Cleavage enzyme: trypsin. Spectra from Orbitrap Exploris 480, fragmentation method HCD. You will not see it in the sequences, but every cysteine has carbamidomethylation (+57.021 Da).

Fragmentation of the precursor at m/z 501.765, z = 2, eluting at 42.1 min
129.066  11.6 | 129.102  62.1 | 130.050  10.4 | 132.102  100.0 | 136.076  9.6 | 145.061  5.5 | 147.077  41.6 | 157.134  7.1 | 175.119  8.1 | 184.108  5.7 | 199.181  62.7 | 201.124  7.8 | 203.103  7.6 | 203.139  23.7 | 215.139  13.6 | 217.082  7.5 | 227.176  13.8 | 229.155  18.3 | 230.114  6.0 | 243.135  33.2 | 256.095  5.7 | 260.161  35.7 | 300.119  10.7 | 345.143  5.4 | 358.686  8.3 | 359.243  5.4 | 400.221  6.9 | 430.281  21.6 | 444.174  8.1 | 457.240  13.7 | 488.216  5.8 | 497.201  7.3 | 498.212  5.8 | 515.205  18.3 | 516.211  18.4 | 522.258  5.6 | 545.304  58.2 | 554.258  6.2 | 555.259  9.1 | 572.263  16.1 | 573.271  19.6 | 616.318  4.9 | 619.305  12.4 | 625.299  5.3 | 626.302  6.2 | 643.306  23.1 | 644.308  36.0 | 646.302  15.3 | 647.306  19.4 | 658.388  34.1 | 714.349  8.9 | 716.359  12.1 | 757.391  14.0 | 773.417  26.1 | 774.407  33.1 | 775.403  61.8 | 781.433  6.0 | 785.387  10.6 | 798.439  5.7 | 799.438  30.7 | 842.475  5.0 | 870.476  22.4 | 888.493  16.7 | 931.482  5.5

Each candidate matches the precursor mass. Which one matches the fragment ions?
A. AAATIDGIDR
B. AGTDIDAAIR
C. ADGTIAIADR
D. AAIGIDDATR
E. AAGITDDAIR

The peptide is AGTDIDAAIR (B).

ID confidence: 99%
Matched peaks: b2 129.066; y1 175.119; b3 230.114; b4 345.143; y3 359.243; y4 430.281; y9-H2O++ 457.240; y5 545.304; y6 658.388; y7 773.417; y9 931.482